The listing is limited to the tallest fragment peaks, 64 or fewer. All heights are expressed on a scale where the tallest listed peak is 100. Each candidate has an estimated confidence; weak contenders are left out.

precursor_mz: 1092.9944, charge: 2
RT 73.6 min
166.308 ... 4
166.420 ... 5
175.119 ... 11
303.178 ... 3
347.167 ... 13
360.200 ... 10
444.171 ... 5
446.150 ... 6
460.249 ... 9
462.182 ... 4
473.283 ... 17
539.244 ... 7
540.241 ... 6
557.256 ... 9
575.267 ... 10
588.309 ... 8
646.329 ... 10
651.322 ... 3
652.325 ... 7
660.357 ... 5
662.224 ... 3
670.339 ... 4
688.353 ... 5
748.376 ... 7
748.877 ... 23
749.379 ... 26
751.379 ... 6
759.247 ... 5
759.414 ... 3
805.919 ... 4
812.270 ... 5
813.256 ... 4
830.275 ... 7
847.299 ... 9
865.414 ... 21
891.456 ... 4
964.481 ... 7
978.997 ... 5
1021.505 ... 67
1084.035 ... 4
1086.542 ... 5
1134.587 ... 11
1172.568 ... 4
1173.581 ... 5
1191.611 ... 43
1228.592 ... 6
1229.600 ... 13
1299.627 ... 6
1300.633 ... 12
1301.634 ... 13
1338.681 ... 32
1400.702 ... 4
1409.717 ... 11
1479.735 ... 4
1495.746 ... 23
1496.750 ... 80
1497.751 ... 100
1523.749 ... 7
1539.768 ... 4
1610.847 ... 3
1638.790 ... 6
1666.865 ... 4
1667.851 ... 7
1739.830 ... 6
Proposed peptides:
* DSNETDNAFGIGVNYDLGGAR: secure
Calculated monoisotopic mass: 2183.9720 Da | Explained intensity: 38% | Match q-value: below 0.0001 | From protein: Outer membrane porin (Pden_2763, A1B5Q3) | Taxon: Paracoccus denitrificans | Precursor neutral mass: 2183.974 Da | Order taken from the database: D1-E4, G19-A20
Assignments: y1 = 175.12, y3 = 303.18, y4 = 360.20, b4 = 446.15, y5 = 473.28, y6 = 588.31, b6 = 662.22, y7 = 751.38, b7-NH3 = 759.25, b8-NH3 = 830.28, b8 = 847.30, y8 = 865.41, y9 = 964.48, y10 = 1021.51, y11 = 1134.59, y12 = 1191.61, y13 = 1338.68, y14 = 1409.72, y15 = 1523.75, y16 = 1638.79, y17 = 1739.83
Probably co-isolated: IDSTTGLPVAGSGHMIWIGDR [z=2] - y3 = 347.17, y4 = 460.25, b6 = 575.27, y5 = 646.33, b7 = 688.35, y6 = 759.41, y11 = 1228.59, y12 = 1299.63, y14 = 1495.75

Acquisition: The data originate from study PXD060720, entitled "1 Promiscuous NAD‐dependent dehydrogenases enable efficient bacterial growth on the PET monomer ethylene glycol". Biological source: Paracoccus denitrificans SD1. Recorded for this sample: material: cells. enzyme=trypsin. Instrument: Orbitrap Exploris 480 (fragmentation by HCD).